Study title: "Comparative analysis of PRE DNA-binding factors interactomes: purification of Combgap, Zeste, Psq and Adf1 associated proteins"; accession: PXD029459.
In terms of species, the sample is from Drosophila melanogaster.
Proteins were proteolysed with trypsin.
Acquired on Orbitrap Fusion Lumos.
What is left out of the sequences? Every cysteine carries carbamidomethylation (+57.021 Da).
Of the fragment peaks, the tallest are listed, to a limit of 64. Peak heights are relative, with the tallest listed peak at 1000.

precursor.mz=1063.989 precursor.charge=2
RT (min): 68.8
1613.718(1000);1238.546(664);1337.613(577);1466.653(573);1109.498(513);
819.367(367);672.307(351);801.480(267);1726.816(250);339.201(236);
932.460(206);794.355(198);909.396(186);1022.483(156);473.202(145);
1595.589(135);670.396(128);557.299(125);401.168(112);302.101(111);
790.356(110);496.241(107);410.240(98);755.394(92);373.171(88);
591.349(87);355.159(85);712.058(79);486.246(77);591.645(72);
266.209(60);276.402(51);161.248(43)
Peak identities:
ion	m/z
y7	794.355
y8	909.396
y9	1022.483
y10	1109.498
y11	1238.546
y12	1337.613
y13	1466.653
y14	1613.718
y15	1726.816
b3	302.101
b4	401.168
b7	790.356
b5-H2O	496.241
a4	373.171
Assignment: EGDVIFEVESIDSGWMTGR
How sure: confident
Modified residues: none; Calculated mass: 2125.9626 Da; Backbone bonds with an ion: 10 of 18; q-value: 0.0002; From protein: LIM and SH3 domain protein Lasp (Lasp, Q8I7C3); Location: 619-637; Organism: Drosophila melanogaster; Neutral mass: 2125.963 Da